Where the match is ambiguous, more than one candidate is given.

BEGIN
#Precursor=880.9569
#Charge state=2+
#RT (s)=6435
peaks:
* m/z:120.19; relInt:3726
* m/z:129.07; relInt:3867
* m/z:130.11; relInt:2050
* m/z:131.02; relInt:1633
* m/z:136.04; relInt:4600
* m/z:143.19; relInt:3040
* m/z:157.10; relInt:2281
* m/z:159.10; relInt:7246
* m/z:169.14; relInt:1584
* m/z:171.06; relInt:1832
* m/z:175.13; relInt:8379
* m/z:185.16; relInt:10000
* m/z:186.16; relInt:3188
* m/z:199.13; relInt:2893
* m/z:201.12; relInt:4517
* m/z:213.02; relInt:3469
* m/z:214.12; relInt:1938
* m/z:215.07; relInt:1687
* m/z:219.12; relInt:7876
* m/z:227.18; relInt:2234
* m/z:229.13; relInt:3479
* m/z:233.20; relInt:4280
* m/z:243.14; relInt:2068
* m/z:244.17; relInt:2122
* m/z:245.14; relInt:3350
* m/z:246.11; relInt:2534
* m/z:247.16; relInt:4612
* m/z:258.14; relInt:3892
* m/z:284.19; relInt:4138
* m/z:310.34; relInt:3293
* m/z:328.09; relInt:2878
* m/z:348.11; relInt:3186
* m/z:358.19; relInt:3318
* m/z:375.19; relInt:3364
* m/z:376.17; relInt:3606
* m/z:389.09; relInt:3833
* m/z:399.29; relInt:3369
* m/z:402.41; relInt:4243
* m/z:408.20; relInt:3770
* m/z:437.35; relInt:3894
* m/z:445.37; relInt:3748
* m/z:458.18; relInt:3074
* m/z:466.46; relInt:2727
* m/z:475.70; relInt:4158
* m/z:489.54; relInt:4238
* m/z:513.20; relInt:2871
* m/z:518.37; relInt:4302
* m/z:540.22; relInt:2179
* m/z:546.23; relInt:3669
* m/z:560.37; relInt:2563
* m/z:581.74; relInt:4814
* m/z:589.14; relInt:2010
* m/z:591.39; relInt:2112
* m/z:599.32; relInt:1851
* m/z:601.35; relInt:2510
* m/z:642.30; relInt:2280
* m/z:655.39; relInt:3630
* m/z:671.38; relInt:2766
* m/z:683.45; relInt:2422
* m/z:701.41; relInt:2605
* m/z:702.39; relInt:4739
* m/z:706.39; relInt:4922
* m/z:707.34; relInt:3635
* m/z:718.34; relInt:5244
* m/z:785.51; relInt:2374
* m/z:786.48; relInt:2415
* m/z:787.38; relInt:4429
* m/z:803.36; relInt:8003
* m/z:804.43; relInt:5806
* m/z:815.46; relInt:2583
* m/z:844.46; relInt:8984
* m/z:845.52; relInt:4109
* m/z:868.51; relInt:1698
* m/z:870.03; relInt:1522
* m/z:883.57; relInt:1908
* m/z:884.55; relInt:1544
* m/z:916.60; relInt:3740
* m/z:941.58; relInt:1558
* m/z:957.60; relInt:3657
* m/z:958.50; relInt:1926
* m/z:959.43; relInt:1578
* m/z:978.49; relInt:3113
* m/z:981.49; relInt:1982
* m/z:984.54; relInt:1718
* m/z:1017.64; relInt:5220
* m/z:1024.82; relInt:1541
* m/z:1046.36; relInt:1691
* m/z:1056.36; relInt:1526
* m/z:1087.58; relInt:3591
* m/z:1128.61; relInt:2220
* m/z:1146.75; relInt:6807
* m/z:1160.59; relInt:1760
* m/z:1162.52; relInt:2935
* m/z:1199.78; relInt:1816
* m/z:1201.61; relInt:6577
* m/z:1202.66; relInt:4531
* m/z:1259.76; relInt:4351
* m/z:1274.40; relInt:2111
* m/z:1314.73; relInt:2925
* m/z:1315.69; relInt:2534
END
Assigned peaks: y_1 +R 175.13; y_3 +EA 375.19; y_7 787.38; y_8 +G 844.46; y_9 +L 957.60; y_11 +DE 1201.61; y_11²⁺ 601.35; y_12 +L 1314.73; b_2 +VF 247.16; b_3 +E 376.17; b_5 +AL 560.37; y_1-H2O 157.10; a_2 219.12; a_3 348.11; Imm-F 120.19; y_8 isotope 845.52; y_9 isotope 958.50; y_11 isotope 1202.66; y_12 isotope 1315.69
Match: VFEALDELGAIVEEAR [0.99]
Modified residues: none
Elemental formula: C78H125N19O27
Monoisotopic mass: 1759.8992 Da
Mass error: +0.0 ppm
Matched intensity: 24%
Backbone bonds with an ion: 9 of 15
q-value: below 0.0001
From protein: Cell division initiation protein (MSMEG_2416, A0QV18)
Taxon: Mycolicibacterium smegmatis
Residues the ladder does not order: V1-F2, D6-E7, A10-E13, E14-A15

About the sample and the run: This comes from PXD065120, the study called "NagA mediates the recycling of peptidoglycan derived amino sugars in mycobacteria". Biological source: Mycolicibacterium smegmatis. Sample conditions: material: whole cells; medium: Middlebrook 7H9; time: mid-exponential phase (OD600 0.8); genotype: wild type. The digest was prepared with trypsin. Data were collected on Orbitrap Fusion. MS2 resolution: low (0.5 m/z tolerance).